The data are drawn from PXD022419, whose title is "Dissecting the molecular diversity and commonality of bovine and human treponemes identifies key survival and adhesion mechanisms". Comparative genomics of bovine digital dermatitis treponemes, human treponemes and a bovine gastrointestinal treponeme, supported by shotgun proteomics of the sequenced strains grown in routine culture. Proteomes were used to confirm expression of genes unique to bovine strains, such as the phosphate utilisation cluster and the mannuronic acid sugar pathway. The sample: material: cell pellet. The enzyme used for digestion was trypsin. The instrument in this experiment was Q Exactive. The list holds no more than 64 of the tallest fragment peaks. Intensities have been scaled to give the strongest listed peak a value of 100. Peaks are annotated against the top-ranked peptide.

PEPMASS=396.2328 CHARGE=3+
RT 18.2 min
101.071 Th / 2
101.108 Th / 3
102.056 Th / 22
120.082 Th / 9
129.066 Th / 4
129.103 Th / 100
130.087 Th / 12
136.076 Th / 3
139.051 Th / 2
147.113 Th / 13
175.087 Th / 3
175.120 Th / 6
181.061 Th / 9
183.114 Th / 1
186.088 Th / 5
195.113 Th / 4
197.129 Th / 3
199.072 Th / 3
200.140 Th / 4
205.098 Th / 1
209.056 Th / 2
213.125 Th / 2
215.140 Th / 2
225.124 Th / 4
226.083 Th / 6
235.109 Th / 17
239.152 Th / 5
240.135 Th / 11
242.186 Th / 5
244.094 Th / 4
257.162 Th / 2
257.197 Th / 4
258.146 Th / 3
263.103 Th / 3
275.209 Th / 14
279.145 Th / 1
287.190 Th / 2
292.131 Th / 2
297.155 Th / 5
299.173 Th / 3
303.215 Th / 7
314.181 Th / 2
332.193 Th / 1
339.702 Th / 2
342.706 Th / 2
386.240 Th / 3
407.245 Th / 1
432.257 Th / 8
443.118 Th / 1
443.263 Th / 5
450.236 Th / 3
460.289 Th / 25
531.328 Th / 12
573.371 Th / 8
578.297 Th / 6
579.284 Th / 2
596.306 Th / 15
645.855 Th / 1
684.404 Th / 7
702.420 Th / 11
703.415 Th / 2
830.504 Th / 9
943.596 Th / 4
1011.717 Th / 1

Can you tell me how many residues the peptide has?
Its length is 10 residues.

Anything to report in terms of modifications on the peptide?
Nope.

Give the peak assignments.
147.113 [y1 +K], 275.209 [y2 +K], 460.289 [y4 +GQ], 573.371 [y5 +L], 287.190 [y5++], 702.420 [y6 +E], 830.504 [y7 +K], 943.596 [y8 +L], 244.094 [b2 +EN], 129.103 [y1-H2O], 130.087 [y1-NH3], 257.197 [y2-H2O], 386.240 [y3-NH3], 443.263 [y4-NH3], 684.404 [y6-H2O], 342.706 [y6-H2O++], 407.245 [y7-NH3++], 226.083 [b2-H2O], 596.306 [b5-H2O], 102.056 [a1], 299.173 [internal LGQ], 314.181 [internal GQK], 101.071 [Q immonium], 101.108 [K immonium]

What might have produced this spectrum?
ENLKELGQKK
P(correct): 0.99

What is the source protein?
Phospho-sugar mutase (pgcA, A0A0B7H150, Treponema phagedenis), residues 487 to 496.

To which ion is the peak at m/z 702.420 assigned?
Ion y6 is the peak at m/z 702.420: the last 6 residues (ELGQKK), charge 1+.

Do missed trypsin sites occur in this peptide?
The chain stayed uncut after K4 and K9, which makes 2.

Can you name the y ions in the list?
y1, y2, y4, y5, y6, y7 and y8.